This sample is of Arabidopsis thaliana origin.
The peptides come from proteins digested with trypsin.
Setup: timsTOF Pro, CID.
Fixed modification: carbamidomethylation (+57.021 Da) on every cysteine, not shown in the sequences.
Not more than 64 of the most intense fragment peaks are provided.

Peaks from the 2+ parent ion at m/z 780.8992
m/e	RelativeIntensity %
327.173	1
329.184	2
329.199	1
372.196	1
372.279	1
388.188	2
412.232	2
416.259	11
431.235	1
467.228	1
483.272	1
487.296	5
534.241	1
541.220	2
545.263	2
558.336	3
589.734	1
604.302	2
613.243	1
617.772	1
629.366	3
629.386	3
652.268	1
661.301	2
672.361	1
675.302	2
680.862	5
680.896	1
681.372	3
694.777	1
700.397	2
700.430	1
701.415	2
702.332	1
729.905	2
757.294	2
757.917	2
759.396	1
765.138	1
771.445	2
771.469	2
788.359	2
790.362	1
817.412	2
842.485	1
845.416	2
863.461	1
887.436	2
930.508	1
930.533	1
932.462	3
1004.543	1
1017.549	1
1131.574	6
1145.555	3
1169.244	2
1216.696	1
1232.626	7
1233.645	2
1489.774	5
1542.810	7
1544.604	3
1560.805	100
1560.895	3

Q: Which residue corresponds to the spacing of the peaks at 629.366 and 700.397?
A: With a residue mass of 71.037, alanine (A) matches the gap of 71.031.

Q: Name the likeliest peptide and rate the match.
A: AEKTDSSAAAAAAPATK
Assignment confidence: high

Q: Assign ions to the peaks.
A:
329.184  b3
416.259  y4
487.296  y5
545.263  b5
558.336  y6
629.366  y7
672.361  y15-NH3++
680.862  y15++
700.397  y8
771.445  y9
790.362  b8
842.485  y10
1131.574  y13
1145.555  b13
1232.626  y14
1489.774  y16
1560.805  precursor

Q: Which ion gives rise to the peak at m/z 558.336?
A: The signal at m/z 558.336 is annotated y6: the last 6 residues (AAPATK), charge 1+.

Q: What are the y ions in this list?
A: y4, y5, y6, y7, y8, y9, y10, y13, y14, y15 and y16.

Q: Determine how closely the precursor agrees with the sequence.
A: The mass error is +3.0 ppm, as the calculated m/z is 780.8968.

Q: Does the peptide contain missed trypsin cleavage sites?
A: 1 skipped, after K3.